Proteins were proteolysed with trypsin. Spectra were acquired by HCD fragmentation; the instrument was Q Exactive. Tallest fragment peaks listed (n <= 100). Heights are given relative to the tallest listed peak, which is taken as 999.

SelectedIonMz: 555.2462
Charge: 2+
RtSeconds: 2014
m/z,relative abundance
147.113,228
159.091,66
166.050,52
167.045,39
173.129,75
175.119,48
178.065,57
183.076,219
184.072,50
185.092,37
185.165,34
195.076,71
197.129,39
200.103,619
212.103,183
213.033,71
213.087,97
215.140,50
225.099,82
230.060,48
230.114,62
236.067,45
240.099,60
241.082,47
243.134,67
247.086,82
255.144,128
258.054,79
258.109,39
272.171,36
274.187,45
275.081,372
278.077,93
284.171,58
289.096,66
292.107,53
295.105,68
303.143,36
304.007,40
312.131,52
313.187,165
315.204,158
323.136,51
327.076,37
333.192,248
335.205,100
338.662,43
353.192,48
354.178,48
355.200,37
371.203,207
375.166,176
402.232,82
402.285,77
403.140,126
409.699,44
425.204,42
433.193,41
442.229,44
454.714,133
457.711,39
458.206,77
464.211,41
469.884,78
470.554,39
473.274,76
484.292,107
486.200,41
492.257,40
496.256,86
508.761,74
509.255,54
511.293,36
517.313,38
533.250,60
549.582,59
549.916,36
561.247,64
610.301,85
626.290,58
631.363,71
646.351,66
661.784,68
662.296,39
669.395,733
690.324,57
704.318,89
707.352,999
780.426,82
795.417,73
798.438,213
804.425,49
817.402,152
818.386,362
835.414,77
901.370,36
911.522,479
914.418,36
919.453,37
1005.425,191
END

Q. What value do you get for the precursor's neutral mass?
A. Subtract 1.00728 from the m/z and multiply the result by 2: 1108.478 Da.

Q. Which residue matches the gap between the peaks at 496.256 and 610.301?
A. Measured gap 114.045 versus residue mass 114.043: a match to asparagine (N).

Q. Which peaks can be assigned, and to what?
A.
147.113	y1 +K
333.192	y2 +W
496.256	y3 +Y
610.301	y4 +N
707.352	y5 +P
354.178	y5^2
835.414	y6 +Q
275.081	b2 +NC[Carbamidomethyl]
403.140	b3 +Q
690.324	y5-17
818.386	y6-17
409.699	y6-17^2
258.054	b2-17
247.086	a2
375.166	int(PNY)
561.247	int(PNYW)
159.091	immonium W

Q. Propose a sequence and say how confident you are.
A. NC[Carbamidomethyl]QPNYWK, probability 99%
Looks chimeric with: AQLEPVASPAK [z=2] - b2 200.103, b3 313.187, y3 315.204, y4 402.232, b4 442.229, y5 473.274, y7 669.395, y8 798.438, y9 911.522